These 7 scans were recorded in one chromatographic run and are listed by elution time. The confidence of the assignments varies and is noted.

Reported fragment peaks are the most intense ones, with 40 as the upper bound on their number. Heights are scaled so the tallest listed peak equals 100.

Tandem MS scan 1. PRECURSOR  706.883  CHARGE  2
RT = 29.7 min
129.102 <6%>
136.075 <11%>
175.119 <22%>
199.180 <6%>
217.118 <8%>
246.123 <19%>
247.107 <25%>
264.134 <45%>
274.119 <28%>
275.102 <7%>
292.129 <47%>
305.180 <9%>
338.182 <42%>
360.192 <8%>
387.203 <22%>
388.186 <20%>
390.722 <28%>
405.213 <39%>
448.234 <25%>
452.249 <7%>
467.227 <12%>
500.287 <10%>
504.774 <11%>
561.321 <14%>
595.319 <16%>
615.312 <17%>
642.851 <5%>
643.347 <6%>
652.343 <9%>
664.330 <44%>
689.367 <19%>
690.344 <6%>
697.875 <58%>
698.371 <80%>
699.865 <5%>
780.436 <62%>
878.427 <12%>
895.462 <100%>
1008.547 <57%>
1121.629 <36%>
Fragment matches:
ion	m/z
y1	175.119
y2	338.182
y3	467.227
y4	595.319
y5	780.436
y5^2	390.722
y6	895.462
y6^2	448.234
y7	1008.547
y7^2	504.774
y8	1121.629
y8^2	561.321
y9^2	642.851
b2	292.129
b3	405.213
b2-H2O	274.119
b2-NH3	275.102
b3-H2O	387.203
b3-NH3	388.186
b4-H2O	500.287
b5-H2O	615.312
a2	264.134
precursor-H2O^2	697.875
precursor-NH3^2	698.371
immonium Y	136.075
y9^2+i	643.347
Shortlist:
* QYLLDK[Carbamidomethyl]KEYR | 60%
* QYLLDKK[Carbamidomethyl]EYR | 10%
* something else | 30%

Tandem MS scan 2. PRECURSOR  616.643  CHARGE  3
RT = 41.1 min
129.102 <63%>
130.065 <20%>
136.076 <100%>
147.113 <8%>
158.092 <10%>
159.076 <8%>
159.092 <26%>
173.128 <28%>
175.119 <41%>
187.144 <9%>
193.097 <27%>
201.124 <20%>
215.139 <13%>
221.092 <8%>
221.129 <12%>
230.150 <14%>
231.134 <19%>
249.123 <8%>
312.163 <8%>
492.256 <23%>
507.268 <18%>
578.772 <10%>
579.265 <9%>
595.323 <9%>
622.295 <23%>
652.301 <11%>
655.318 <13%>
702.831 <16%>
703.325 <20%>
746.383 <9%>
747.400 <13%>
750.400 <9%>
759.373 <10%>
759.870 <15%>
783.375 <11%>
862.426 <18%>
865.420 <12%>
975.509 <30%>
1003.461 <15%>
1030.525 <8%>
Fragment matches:
ion	m/z
y1	175.119
y4	492.256
y5	655.318
y6	783.375
y8	1003.461
b7	746.383
y1-NH3	158.092
b5-H2O^2	221.129
immonium Y	136.076
immonium W	159.092
Shortlist:
* KVSSGTWVGYQYPGYR | 90%
Intensity explained: 35%
Taxon: Homo sapiens

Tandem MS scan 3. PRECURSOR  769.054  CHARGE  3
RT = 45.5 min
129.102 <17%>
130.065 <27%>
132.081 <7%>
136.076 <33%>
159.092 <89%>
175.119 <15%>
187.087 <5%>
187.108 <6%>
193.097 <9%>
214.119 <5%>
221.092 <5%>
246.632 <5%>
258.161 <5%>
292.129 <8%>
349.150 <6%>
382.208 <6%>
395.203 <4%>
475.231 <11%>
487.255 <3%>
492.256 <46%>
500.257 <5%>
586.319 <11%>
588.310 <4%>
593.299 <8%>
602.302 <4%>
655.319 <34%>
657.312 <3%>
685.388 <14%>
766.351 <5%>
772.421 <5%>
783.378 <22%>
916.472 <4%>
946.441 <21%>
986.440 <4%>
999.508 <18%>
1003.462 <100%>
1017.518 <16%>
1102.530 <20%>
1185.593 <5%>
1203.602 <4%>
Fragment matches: none
Shortlist: unassigned

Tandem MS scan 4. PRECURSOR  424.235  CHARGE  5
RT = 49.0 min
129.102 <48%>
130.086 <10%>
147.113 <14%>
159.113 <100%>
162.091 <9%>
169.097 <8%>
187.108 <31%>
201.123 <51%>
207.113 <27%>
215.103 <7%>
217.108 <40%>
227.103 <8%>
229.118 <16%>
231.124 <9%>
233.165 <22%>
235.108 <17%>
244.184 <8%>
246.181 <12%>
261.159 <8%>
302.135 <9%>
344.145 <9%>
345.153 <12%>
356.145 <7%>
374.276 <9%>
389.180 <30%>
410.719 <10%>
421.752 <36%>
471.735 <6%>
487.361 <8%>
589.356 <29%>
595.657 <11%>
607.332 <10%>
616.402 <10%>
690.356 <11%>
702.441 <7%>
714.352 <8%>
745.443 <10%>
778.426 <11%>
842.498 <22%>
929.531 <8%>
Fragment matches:
ion	m/z
y1	147.113
y2	246.181
y3	374.276
y4	487.361
y4^2	244.184
y5	616.402
y6	745.443
y7	842.498
y7^2	421.752
y8	929.531
y10^2	607.332
y13^2	778.426
b2	235.108
y1-H2O	129.102
y1-NH3	130.086
a2	207.113
internal SVN[Deamidated]	302.135
internal N[Deamidated]LD	344.145
internal PEE	356.145
Shortlist:
* FSVN[Deamidated]LDVKHFSPEELKVK | 55%
* FSVNLDVKHFSPEELKVK selected as M+1 | 40%
Taxon: Homo sapiens

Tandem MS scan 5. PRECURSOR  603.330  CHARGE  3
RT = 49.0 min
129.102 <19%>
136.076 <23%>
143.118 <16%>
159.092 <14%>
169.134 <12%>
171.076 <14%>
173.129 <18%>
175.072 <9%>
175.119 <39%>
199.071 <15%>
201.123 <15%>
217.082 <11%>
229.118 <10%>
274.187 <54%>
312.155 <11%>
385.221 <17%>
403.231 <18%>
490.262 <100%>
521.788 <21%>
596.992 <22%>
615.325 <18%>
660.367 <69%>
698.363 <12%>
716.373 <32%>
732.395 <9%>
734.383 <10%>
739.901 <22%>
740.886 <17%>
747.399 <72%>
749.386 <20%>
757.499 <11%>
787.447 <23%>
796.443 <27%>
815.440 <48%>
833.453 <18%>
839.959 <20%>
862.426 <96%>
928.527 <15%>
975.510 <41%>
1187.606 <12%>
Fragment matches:
ion	m/z
y1	175.119
y2	274.187
y3	403.231
y4	490.262
y6	660.367
y7	747.399
y8	862.426
y9	975.510
y13^2	739.901
y14^2	796.443
y15^2	839.959
b2	217.082
b6	734.383
b7	833.453
y3-H2O	385.221
b2-H2O	199.071
b3-H2O	312.155
b5-H2O	615.325
b6-H2O	716.373
b7-H2O	815.440
b8-H2O	928.527
b11-H2O	1187.606
internal SL-CO	173.129
internal SL	201.123
internal LD	229.118
Shortlist:
* Q[Deamidated]SLFRTVLDSGISEVR | 99%
Intensity explained: 77%
Taxon: Homo sapiens

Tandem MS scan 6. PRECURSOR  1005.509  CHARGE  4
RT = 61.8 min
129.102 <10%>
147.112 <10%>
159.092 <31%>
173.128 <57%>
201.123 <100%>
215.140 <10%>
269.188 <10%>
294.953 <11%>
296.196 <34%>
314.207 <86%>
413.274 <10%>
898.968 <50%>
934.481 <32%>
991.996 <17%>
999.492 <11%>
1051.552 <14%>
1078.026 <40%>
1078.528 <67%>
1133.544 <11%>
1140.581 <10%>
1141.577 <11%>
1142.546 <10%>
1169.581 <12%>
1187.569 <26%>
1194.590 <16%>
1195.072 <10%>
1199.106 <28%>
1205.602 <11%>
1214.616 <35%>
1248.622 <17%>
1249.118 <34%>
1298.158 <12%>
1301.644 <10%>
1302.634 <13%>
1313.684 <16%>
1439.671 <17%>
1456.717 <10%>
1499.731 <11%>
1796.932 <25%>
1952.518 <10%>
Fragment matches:
ion	m/z
y1	147.112
y10	1051.552
y11	1214.616
y12	1313.684
y16	1796.932
y16^2	898.968
y17^2	934.481
y18^2	991.996
y20^2	1078.026
y21^2	1142.546
b2	201.123
b3	314.207
y1-H2O	129.102
y21-H2O^2	1133.544
b3-H2O	296.196
b23-NH3^2	1195.072
a2	173.128
internal TI	215.140
immonium W	159.092
y20^2+i	1078.528
Shortlist:
* ISLFEGANFKGNTIEIQ[Deamidated]GDDAPSLWVYGFSDRVGSVK selected as M+1 | 65%
* ISLFEGANFKGN[Deamidated]TIEIQ[Deamidated]GDDAPSLWVYGFSDRVGSVK | 10%
* ISLFEGANFKGN[Deamidated]TIEIQGDDAPSLWVYGFSDRVGSVK selected as M+1 | 5%
* ISLFEGAN[Deamidated]FKGNTIEIQ[Deamidated]GDDAPSLWVYGFSDRVGSVK | 5%
Taxon: Homo sapiens

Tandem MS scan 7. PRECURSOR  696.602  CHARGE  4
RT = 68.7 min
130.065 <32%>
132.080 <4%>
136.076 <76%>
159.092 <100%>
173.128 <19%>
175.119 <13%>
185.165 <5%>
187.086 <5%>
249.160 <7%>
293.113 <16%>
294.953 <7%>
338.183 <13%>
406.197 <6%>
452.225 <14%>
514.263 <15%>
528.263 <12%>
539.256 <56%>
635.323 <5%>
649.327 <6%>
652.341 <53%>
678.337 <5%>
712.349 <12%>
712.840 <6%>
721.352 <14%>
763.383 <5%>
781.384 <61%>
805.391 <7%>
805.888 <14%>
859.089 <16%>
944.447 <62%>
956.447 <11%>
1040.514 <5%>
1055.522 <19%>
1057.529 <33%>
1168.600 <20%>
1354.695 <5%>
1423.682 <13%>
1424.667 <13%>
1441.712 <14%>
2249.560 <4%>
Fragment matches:
ion	m/z
y1	175.119
y2	338.183
y3	452.225
y4	539.256
y5	652.341
y6	781.384
y7	944.447
y8	1057.529
b8	956.447
b9	1055.522
b9^2	528.263
b10	1168.600
b11^2	649.327
b13^2	721.352
y8-NH3	1040.514
b13-H2O	1423.682
b13-NH3	1424.667
b13-H2O^2	712.349
b13-NH3^2	712.840
b14-H2O^2	805.391
internal YE	293.113
internal LYE	406.197
immonium Y	136.076
immonium W	159.092
Shortlist:
* FN[Deamidated]EIHSLNVLEGSWVLYELSNYR | 65%
* FNEIHSLN[Deamidated]VLEGSWVLYELSNYR | 30%
Taxon: Homo sapiens

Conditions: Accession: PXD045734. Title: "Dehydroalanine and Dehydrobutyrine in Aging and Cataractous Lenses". Sample from Homo sapiens. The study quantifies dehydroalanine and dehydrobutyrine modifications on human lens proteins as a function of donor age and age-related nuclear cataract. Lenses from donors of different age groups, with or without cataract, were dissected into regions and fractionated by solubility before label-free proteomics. Experimental condition: material: lens fiber cells; extract: urea-insoluble fraction; lens region: outer nucleus. Proteins were digested with trypsin. These are HCD spectra acquired on Q Exactive.